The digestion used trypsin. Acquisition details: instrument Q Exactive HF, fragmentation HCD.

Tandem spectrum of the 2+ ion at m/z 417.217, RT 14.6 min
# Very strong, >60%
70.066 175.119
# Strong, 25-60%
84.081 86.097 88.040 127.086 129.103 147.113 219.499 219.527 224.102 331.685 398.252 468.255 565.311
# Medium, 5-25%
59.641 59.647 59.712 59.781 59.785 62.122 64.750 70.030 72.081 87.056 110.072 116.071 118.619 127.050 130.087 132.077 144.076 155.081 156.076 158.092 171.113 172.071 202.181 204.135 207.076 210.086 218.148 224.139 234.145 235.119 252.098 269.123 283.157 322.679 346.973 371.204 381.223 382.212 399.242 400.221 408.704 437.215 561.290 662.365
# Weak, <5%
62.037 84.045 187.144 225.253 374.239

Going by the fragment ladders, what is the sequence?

The precursor ion (m/z 417.217, charge 2+) has a neutral mass of 832.419 Da.

y series, C-terminal residue first, counted from water plus a proton (19.018):
y1 147.113: +128.095 = K
y2 234.145: +87.032 = S
y3 371.204: +137.059 = H
y4 468.255: +97.051 = P
y5 565.311: +97.056 = P
y6 662.365: +97.054 = P
Gap from the last y ion to MH+: 171.06 = perhaps G + N (order unknown)

b series read N-terminus first; origin at a proton (1.007):
b2 172.071: +171.064 = perhaps G + N (order unknown)
b3 269.123: +97.052 = P

Partial sequence: [171.064 Da]PPPHSK.

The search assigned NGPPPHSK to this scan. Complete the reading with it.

NG accounts for the 171.064 gap (calc. 171.064).
Peptide mass: 832.419 Da (calculated).

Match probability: 99%
Ion assignments:
147.113,y(1)
234.145,y(2)
371.204,y(3)
468.255,y(4)
565.311,y(5)
283.157,y(5) 2+
662.365,y(6)
331.685,y(6) 2+
172.071,b(2)
269.123,b(3)
129.103,y(1)-H2O
130.087,y(1)-NH3
322.679,y(6)-H2O 2+
252.098,b(3)-NH3
87.056,a(1)
144.076,a(2)
408.704,p-NH3 2+
70.066,imm. P
84.081,imm. K-NH3
110.072,imm. H